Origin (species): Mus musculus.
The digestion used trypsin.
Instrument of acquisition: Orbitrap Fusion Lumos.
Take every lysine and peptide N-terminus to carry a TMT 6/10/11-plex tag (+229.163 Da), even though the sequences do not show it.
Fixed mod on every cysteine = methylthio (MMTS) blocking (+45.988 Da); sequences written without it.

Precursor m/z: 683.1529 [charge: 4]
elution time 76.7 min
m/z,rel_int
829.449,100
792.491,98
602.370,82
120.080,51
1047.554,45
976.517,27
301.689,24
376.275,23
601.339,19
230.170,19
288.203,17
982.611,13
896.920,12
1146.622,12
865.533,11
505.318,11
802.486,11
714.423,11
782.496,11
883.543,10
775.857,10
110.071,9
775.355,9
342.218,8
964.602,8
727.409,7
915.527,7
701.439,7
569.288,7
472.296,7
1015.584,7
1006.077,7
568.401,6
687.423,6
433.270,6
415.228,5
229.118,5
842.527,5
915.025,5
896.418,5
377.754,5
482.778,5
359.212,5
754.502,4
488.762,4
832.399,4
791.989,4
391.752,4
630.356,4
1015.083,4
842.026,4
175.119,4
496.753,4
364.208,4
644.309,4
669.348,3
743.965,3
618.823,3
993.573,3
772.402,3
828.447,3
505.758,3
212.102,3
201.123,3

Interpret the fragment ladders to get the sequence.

The neutral mass of the precursor (m/z 683.1529, 4+) is 2728.582 Da.

Start at 19.018 (water plus a proton) and follow the y series from the C-terminus:
y1 376.275: +357.257 = K(+229.16)
y2 505.318: +129.043 = E
y3 602.370: +97.052 = P
y4 701.439: +99.069 = V
y5 802.486: +101.047 = T
MH+ exceeds the last y ion by 1927.10, corresponding to an unread stretch

The b-ion series, read from the N-terminus, with a start of 1.007 (one proton):
b1 359.212: +358.205 = E with the terminal +229.16
b2 472.296: +113.084 = L/I
b3 601.339: +129.043 = E
b4 714.423: +113.084 = L/I
b5 829.449: +115.026 = D
b6 976.517: +147.068 = F
b7 1047.554: +71.037 = A
b8 1146.622: +99.068 = V

Joining the ladders at b 1146.622 and y 802.486: 781.49 = an unread stretch

Reading, N- to C-terminus: ELELDFAV[781.49 Da]TVPEK (unresolved stretches are given as masses). Mass does not tell L from I, so L stands for either.

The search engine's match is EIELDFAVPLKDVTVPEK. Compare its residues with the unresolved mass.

781.49: PLK(+229.16)DV, 781.490 by calculation
The peptide's calculated mass is 2728.587 Da.

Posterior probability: 0.99
Labelled peaks: 376.275 y1, 505.318 y2, 602.370 y3, 301.689 y3^2, 701.439 y4, 802.486 y5, 687.423 y8^2, 743.965 y9^2, 792.491 y10^2, 842.026 y11^2, 359.212 b1, 472.296 b2, 601.339 b3, 714.423 b4, 829.449 b5, 976.517 b6, 1047.554 b7, 1146.622 b8, 915.025 b12^2, 1015.083 b14^2, 342.218 y4-H2O^2, 883.543 y6-H2O, 1006.077 b14-H2O^2, 201.123 int VT, 229.118 int LD, 568.401 int PLK, 782.496 int PLKDV, 120.080 imm(F), 230.170 whole tag, 842.527 y11^2 M+1, 915.527 b12^2 M+1, 1015.584 b14^2 M+1